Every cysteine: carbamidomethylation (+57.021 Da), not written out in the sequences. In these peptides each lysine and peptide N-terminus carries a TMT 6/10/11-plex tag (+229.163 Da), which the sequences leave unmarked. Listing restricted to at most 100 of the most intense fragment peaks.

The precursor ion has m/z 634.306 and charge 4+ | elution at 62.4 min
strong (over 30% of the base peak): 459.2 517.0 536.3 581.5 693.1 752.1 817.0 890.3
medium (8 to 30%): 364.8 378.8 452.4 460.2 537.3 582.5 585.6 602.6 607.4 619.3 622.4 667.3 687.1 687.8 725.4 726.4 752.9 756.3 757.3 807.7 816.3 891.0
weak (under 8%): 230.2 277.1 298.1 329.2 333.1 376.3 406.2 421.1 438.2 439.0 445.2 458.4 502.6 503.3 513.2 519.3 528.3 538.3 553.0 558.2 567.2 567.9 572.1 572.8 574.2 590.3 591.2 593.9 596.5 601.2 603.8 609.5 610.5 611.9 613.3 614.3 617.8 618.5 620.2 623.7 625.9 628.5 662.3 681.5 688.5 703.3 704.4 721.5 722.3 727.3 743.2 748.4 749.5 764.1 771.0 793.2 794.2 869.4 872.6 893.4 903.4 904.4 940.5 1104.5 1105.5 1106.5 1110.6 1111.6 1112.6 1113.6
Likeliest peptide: NDCHFEELPCVRPDCK
Conf.: 0.99
Alternatives: -
PTMs: only the fixed ones
Elemental formula: C101[13C]8H170N28[15N]2O33S3
Cleavages seen: 9 of 15
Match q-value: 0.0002
Species: Homo sapiens
Observed mass: 2533.195 Da
Stretches of unproven order: N1-D2, L8-R12, P13-D14
Fragment assignments:
376.3	y1
378.8	b4++
452.4	b5++
459.2	b2
460.2	b2 13C
517.0	b6++
536.3	y2
537.3	y2 13C
581.5	b7++
619.3	b3
620.2	b3 13C
667.3	b14+++
693.1	y14+++
748.4	y4
752.1	y10++
756.3	b4
757.3	b4 13C
816.3	y11++ or b11++
890.3	y12++
903.4	b5

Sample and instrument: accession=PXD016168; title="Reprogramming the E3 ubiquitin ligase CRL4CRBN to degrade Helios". Sampled organism(s): Homo sapiens. Protein cleavage by trypsin. Fragmentation was carried out by CID, with Orbitrap Fusion Lumos as the instrument. The fragment scans are low resolution (about ±0.5 m/z).